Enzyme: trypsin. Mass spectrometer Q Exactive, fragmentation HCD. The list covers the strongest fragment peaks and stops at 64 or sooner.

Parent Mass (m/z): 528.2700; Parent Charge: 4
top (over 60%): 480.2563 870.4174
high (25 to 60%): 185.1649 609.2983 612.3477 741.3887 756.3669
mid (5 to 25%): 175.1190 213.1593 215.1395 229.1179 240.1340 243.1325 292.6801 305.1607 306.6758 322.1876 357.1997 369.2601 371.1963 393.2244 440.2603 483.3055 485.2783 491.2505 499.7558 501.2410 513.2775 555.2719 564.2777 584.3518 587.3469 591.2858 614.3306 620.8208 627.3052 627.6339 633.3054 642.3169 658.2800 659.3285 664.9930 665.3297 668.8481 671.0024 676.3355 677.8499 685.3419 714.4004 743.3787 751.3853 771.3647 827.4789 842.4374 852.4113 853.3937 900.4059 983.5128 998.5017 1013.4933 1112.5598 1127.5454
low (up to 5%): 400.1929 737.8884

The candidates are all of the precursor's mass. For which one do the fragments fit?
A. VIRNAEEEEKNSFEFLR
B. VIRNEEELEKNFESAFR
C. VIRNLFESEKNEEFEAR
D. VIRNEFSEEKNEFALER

B: VIRNEEELEKNFESAFR.

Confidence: 99%
Fragment ions:
- 175.1190: y1 +R
- 322.1876: y2 +F
- 393.2244: y3 +A
- 480.2563: y4 +S
- 609.2983: y5 +E
- 756.3669: y6 +F
- 998.5017: y8 +KN
- 499.7558: y8^2
- 1127.5454: y9 +E
- 564.2777: y9^2
- 685.3419: y11^2 +EL
- 633.3054: y15^3
- 671.0024: y16^3 +I
- 213.1593: b2 +VI
- 369.2601: b3 +R
- 483.3055: b4 +N
- 612.3477: b5 +E
- 306.6758: b5^2
- 741.3887: b6 +E
- 371.1963: b6^2
- 983.5128: b8 +EL
- 1112.5598: b9 +E
- 677.8499: b11^2 +KN
- 751.3853: b12^2 +F
- 305.1607: y2-NH3
- 591.2858: y5-H2O
- 555.2719: y9-H2O^2
- 676.3355: y11-H2O^2
- 852.4113: b7-H2O
- 668.8481: b11-H2O^2
- 185.1649: a2
- 584.3518: a5
- 215.1395: int. EL-CO
- 243.1325: int. EL
- 400.1929: int. RNE
- 513.2775: int. IRNE